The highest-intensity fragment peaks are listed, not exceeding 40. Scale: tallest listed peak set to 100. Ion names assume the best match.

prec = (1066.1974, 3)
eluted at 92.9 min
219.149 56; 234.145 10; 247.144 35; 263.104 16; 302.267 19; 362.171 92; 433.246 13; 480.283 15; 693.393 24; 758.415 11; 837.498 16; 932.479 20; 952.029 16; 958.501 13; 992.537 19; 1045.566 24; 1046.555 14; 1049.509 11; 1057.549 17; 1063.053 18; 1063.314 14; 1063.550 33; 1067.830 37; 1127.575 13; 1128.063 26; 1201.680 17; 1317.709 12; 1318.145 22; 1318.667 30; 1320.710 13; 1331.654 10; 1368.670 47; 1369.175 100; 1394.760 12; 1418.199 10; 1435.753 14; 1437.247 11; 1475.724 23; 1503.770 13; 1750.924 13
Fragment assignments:
- y2, 234.145
- y4, 480.283
- y7, 693.393
- y10, 992.537
- y13, 1320.710
- y14, 1435.753
- y20²⁺, 1063.053
- y21²⁺, 1127.575
- y25²⁺, 1318.145
- y26²⁺, 1368.670
- y27²⁺, 1418.199
- y28²⁺, 1475.724
- b2, 247.144
- b3, 362.171
- y11-H2O, 1045.566
- y11-NH3, 1046.555
- a2, 219.149
- FD internal, 263.104
- VFVS internal, 433.246
- y20²⁺ M+1, 1063.550
- y26²⁺ M+1, 1369.175
Top hit: VFDVTD[-18.0106]GNIEFEVNTVDKEAGEIGGVFVSK - 35%

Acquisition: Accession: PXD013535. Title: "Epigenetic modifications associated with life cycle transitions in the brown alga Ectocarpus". Taxon: Ectocarpus siliculosus. The sample: strain: Ec32; material: histones from isolated nuclei; extract: acid-extracted histones, SDS-PAGE gel band, protease digest. The peptides come from proteins digested with trypsin. The peptide ions were fragmented by HCD; the mass spectrometer was Q Exactive HF-X.